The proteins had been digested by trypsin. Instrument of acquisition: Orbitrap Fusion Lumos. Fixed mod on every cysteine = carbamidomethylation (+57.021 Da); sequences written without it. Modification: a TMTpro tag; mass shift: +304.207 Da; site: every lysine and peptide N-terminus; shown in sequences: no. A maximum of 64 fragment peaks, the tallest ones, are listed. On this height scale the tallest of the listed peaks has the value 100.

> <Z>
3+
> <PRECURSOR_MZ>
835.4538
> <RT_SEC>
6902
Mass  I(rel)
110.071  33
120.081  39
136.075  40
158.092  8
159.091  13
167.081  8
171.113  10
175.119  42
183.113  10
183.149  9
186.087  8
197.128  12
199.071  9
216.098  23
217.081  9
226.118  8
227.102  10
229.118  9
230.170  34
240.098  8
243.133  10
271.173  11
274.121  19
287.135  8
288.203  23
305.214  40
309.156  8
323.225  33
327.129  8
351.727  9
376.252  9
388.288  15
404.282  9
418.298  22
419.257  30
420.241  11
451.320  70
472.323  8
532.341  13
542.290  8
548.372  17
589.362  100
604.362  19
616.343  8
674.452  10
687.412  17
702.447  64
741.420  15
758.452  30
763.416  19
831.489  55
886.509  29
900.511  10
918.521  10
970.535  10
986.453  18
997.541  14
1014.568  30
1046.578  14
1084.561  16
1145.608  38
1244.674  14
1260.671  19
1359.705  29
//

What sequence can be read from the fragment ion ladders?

The precursor, m/z 835.4538 with charge state 3+, has neutral mass 2503.340 Da.

We read the y series from the C-terminus, starting from water plus a proton (19.018):
y1 175.119: +156.101 = R
y2 288.203: +113.084 = L/I
y4 472.323: +184.120 = a gap (could be A + L/I, in either order)
y6 687.412: +215.089 = a gap (could be N + T, or Q + S, in either order)
y7 758.452: +71.040 = A
y8 886.509: +128.057 = Q
y9 1014.568: +128.059 = Q
y10 1145.608: +131.040 = M
y11 1244.674: +99.066 = V
y12 1359.705: +115.031 = D
How far from the last y ion to MH+? 1144.64 = a gap of unknown composition

b ions: N-terminus first, starting mass one proton (1.007):
b1 419.257: +418.250 = N with the terminal +304.21
b2 532.341: +113.084 = L/I
b3 589.362: +57.021 = G
b4 702.447: +113.085 = L/I
b5 831.489: +129.042 = E
b6 918.521: +87.032 = S
b7 1046.578: +128.057 = Q
b9 1260.671: +214.093 = a gap (could be D + V, in either order)

Between the cleavages of b 1046.578 and y 1359.705, by the precursor mass: 99.07 = V

These steps get as far as NLGLESQVDVMQQA<gap 215.089><gap 184.120>LR, leaving the gaps open. I and L are not distinguished.

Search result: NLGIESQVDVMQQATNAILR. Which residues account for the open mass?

TN weighs 215.091, for the gap of 215.089.
AI weighs 184.121, for the gap of 184.120.
Calculated mass 2503.339 Da; observed 2503.340 Da.

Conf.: 99%
Peak assignments: y1 (175.119); y2 (288.203); y4 (472.323); y6 (687.412); y7 (758.452); y8 (886.509); y9 (1014.568); y10 (1145.608); y11 (1244.674); y12 (1359.705); b1 (419.257); b2 (532.341); b3 (589.362); b4 (702.447); b5 (831.489); b6 (918.521); b7 (1046.578); b9 (1260.671); y1-NH3 (158.092); y2-NH3 (271.173); y7-NH3 (741.420); y9-NH3 (997.541); b6-H2O (900.511); a4 (674.452); int. LG (171.113); int. NA (186.087); int. ES-H2O (199.071); int. SQ (216.098); int. ES (217.081); int. IE (243.133); int. ATN (287.135); tag ion (305.214)